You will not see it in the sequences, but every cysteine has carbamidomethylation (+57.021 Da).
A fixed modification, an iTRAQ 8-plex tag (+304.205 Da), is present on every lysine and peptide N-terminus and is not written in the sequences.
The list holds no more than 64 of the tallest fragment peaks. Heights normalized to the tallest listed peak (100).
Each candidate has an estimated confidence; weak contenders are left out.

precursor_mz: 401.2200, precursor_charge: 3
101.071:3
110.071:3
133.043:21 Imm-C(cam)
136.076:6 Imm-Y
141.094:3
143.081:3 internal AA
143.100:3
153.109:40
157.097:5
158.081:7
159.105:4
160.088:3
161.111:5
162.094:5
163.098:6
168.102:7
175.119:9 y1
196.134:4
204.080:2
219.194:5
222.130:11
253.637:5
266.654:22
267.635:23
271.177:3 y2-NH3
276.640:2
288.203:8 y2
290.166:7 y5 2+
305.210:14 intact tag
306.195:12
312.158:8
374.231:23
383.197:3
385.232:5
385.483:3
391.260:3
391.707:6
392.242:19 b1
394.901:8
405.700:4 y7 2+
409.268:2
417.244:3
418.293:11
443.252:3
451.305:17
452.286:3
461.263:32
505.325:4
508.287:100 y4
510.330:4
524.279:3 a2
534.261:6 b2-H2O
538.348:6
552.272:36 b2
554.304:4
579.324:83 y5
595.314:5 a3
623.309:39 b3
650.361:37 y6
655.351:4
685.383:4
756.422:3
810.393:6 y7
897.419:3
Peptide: SCAAGYIR
Probability correct: 0.90
Modified residues: only the fixed ones
Mass error: +12.8 ppm
Protein: Multifunctional fusion protein (rbcS, Q9TK51)
Measured neutral mass: 1200.638 Da
Order not fixed by the main ion series: G5-Y6

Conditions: The analysed material came from Phaeodactylum tricornutum. Sample conditions: material: cells. The proteins underwent trypsin digestion. The experiment used LTQ Orbitrap Velos as its mass spectrometer.